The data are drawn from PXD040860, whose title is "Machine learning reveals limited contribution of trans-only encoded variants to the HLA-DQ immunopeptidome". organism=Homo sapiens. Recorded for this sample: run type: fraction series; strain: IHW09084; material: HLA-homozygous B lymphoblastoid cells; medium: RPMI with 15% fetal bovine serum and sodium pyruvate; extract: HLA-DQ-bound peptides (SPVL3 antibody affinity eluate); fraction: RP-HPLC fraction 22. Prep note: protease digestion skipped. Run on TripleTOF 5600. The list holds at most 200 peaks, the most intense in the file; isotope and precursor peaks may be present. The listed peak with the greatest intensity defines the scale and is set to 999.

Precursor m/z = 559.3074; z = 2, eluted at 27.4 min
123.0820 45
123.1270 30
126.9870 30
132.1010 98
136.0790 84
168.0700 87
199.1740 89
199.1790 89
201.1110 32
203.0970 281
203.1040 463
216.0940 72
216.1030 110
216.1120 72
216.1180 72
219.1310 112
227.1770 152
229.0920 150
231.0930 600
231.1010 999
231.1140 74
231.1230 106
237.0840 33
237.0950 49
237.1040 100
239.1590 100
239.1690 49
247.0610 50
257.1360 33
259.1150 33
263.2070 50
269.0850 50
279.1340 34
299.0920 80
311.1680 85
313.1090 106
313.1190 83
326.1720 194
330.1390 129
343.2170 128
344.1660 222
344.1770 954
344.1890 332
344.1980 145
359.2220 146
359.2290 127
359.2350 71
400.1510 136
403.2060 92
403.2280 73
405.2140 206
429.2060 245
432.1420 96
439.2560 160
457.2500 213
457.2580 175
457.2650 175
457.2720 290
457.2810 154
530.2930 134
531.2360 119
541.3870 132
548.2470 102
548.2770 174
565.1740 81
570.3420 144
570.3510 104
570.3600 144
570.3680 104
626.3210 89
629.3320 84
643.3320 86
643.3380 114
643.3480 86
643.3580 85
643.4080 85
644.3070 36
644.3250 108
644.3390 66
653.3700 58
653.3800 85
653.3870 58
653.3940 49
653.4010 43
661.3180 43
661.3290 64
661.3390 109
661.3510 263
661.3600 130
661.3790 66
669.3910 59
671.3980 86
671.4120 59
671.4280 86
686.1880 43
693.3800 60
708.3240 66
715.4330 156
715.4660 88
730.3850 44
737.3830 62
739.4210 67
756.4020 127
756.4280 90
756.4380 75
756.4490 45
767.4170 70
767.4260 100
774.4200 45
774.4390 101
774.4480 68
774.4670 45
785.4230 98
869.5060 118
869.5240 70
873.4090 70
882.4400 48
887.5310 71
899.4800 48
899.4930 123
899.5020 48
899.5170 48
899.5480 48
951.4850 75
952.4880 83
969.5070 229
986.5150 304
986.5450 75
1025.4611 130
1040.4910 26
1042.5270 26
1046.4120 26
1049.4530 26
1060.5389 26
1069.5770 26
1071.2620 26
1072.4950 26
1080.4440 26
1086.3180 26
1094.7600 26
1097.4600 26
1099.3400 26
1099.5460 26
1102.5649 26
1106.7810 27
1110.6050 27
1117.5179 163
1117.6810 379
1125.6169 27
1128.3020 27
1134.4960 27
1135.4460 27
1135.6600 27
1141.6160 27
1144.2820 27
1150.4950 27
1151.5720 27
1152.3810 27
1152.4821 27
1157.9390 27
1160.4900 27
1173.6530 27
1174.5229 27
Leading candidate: TELILTNNSL, very high
PTMs: none | Theoretical neutral mass: 1116.6027 Da | Matched intensity: 34% | Bonds covered: 7 of 9 | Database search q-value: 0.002 | Protein's organism: Homo sapiens | Residues the ladder does not order: T1-E2
Fragment annotation: y(1) 132.1010, y(2) 219.1310, y(5) 548.2770, y(6) 661.3510, y(7) 774.4390, y(8) 887.5310, b(2) 231.1010, b(3) 344.1770, b(4) 457.2650, b(5) 570.3510, b(6) 671.3980, b(8) 899.4930, b(9) 986.5150, y(4)-H2O 429.2060, y(5)-NH3 531.2360, y(6)-H2O 643.3380, y(6)-NH3 644.3250, y(7)-H2O 756.4280, y(8)-H2O 869.5060, b(3)-H2O 326.1720, b(4)-H2O 439.2560, b(6)-H2O 653.3800, b(7)-H2O 767.4260, b(8)-NH3 882.4400, b(9)-NH3 969.5070, a(2) 203.1040, internal TNN 330.1390